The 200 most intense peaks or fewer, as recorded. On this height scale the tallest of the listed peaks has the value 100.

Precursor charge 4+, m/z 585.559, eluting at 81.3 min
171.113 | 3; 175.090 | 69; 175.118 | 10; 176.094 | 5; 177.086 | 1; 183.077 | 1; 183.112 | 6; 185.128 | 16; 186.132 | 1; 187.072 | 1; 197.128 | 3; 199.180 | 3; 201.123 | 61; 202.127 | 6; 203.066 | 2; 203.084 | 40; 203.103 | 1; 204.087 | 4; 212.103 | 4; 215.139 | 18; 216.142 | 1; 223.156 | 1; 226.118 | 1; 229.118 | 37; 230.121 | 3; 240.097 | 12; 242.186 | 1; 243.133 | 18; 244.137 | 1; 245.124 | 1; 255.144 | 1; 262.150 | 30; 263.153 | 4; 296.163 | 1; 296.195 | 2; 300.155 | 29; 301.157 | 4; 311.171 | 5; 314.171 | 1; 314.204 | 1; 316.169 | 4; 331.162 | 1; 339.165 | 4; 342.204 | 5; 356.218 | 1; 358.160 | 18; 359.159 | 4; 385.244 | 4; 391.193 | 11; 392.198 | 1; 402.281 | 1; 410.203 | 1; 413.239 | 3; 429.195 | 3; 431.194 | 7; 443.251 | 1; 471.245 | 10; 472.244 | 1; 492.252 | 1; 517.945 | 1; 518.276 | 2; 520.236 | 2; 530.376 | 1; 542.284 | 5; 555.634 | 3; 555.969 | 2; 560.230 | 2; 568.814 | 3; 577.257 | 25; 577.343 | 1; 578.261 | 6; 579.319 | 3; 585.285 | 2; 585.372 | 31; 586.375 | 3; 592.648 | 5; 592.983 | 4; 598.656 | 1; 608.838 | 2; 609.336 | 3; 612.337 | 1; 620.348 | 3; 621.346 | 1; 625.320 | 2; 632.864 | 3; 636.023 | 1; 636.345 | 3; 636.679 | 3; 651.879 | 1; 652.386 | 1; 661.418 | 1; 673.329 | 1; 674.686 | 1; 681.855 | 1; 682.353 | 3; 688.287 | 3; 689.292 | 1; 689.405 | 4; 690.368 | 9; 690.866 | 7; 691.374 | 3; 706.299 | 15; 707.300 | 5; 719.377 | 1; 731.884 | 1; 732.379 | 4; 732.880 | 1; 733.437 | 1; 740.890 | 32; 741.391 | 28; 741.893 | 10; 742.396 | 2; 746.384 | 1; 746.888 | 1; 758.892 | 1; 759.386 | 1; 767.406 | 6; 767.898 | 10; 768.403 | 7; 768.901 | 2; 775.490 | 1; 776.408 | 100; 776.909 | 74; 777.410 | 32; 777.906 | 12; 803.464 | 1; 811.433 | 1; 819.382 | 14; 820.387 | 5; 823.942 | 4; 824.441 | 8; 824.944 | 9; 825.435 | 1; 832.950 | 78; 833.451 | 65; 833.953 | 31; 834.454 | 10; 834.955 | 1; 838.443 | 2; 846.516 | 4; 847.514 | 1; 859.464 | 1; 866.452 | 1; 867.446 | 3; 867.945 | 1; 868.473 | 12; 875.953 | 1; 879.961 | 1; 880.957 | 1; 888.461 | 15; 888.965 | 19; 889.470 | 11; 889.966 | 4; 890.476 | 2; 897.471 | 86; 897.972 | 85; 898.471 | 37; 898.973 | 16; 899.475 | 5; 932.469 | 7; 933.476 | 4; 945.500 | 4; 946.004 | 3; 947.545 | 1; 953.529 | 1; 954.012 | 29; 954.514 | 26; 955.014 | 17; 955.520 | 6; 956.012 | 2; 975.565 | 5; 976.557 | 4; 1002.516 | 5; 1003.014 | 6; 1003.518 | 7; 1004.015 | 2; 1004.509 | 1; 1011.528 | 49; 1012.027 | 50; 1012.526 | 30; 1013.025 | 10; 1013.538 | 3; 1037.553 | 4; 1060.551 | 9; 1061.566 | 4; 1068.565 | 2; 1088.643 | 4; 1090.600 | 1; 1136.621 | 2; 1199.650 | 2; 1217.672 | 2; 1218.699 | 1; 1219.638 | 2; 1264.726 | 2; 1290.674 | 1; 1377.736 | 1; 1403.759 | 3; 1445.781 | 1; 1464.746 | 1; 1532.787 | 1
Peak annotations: y1 175.118, y2 262.150, y3 391.193, y4 520.236, y5 577.257, y6 706.299, y7 819.382, y8 932.469, y10^2 608.838, y11^2 690.368, y12^2 740.890, y13^2 776.408, y13^3 517.945, y14^2 832.950, y14^3 555.634, y15^2 897.471, y2-17 245.124, y5-17 560.230, y6-18 688.287, y11-17^2 681.855, y12-18^2 731.884, y12-17^2 732.379, y13-18^2 767.406, y13-17^2 767.898, y14-18^2 823.942, y14-17^2 824.441, y15-18^2 888.461, y15-17^2 888.965, internal AL 185.128, internal EG 187.072, internal LD-28 201.123, internal EI-28 215.139, internal LD 229.118, internal KL 242.186, internal EI 243.133, internal EIA-18 296.163, internal ALD 300.155, internal EIA 314.171, internal VEI 342.204, internal LLE 356.218, internal VEIA 413.239, internal LEGE 429.195, internal ATYR 492.252, internal AL iso1 186.132, internal LD-28 iso1 202.127, internal EI-28 iso1 216.142, internal LD iso1 230.121, internal EI iso1 244.137, y2 iso1 263.153, internal ALD iso1 301.157, y3 iso1 392.198, y13^3 iso1 518.276, y14^3 iso1 555.969, y5 iso1 578.261, y6-18 iso1 689.292, y11^2 iso1 690.866, y11^2 iso2 691.374, y6 iso1 707.300, y12-17^2 iso1 732.880, y12^2 iso1 741.391, y12^2 iso2 741.893, y12^2 iso3 742.396, y13-17^2 iso1 768.403, y13-17^2 iso2 768.901, y13^2 iso1 776.909, y13^2 iso2 777.410, y13^2 iso3 777.906, y7 iso1 820.387, y14-17^2 iso1 824.944, y14^2 iso1 833.451, y14^2 iso2 833.953, y14^2 iso3 834.454, y15-17^2 iso1 889.470, y15-17^2 iso2 889.966, y15-17^2 iso3 890.476, y15^2 iso1 897.972, y15^2 iso2 898.471, y15^2 iso3 898.973, y8 iso1 933.476
Assignment: M(+15.99)ALDVEIATYRKLLEGEESR
Confidence in the match: probable
Chemical formula: C100H167N27O35S; Matched intensity: 64%; Taxon: Homo sapiens; Observed mass: 2338.207 Da

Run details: This one is from Homo sapiens. Experimental condition: clinical group: rheumatoid arthritis; material: CD14+ monocytes; method: LC-MS/MS Q Exactive. Protease for the digest: trypsin. The technique used to fragment the peptides was HCD.